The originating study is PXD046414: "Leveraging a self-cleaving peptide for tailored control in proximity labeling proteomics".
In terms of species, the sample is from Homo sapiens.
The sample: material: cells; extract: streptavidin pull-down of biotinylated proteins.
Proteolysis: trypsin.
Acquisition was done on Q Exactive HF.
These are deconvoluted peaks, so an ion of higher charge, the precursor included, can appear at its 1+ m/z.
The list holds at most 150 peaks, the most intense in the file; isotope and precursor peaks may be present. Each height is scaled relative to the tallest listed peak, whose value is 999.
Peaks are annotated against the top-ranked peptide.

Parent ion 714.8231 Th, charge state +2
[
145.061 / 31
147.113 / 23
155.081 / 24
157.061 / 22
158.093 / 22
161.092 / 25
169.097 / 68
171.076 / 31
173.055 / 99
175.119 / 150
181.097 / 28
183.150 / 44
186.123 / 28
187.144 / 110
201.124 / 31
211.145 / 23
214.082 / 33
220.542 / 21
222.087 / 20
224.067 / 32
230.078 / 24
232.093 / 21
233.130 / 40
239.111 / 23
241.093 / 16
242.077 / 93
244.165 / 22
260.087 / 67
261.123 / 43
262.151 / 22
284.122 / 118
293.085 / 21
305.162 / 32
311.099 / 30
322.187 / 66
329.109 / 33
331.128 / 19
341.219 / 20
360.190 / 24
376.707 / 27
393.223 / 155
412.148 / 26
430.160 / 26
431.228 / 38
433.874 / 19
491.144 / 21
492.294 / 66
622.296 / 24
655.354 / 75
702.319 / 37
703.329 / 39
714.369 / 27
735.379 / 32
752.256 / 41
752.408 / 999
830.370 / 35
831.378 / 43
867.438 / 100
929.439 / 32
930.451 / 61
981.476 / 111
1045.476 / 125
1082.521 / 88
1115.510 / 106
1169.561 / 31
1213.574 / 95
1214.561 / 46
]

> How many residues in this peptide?
The peptide has 13 residues.

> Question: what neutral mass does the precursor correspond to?
That works out to 1427.632 Da: (m/z − 1.00728) × 2.

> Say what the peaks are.
175.119	y1
322.187	y2
393.223	y3
492.294	y4
655.354	y5
752.408	y6
376.707	y6++
867.438	y7
981.476	y8
1082.521	y9
1169.561	y10
173.055	b2
260.087	b3
158.093	y1-NH3
305.162	y2-NH3
735.379	y6-NH3
242.077	b3-H2O
329.109	b4-H2O
430.160	b5-H2O
145.061	a2
232.093	a3
230.078	ND internal
233.130	PY-CO internal
261.123	PY internal
360.190	PYV internal
431.228	PYVA internal

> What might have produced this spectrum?
DGSSTNDPYVAFR
P(correct): 99%